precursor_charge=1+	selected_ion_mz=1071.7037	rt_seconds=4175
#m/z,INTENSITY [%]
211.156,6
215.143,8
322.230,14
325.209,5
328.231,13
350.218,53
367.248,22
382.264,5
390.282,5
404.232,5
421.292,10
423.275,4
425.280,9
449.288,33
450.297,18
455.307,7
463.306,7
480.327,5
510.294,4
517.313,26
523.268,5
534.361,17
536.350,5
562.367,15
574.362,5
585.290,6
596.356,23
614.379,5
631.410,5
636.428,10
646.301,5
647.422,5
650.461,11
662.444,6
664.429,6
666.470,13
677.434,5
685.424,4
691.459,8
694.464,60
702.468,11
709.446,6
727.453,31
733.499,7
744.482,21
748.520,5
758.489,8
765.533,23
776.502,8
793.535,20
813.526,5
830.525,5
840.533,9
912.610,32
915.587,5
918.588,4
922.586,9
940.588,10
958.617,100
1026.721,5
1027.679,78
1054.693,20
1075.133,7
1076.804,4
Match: TLLPLRVFL (0.99)
Elemental formula: C53H90N12O11
Intensity explained: 40%
Cleavages seen: 7 of 8
Precursor neutral mass: 1070.696 Da
Labelled peaks: b2 at 215.143; b3 at 328.231; internal PLR at 367.248; b4 at 425.280; internal LPLR at 480.327; y4-17 at 517.313; y4 at 534.361; y5 at 647.422; a6 at 666.470; b6-17 at 677.434; b6 at 694.464; y6-17 at 727.453; y6 at 744.482; a7 at 765.533; b7-17 at 776.502; b7 at 793.535; y7-17 at 840.533; a8 at 912.610; b8-18 at 922.586; b8 at 940.588; p-17 at 1054.693

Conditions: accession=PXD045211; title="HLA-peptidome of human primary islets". The sample under study is from Homo sapiens. Sample details: material: pancreatic islets; clinical group: non-diabetic donor; treatment: none (untreated); extract: HLA class I-bound peptides (W6/32 immunoprecipitation). Protease treatment was omitted before the peptides were measured. Acquisition instrument: timsTOF SCP.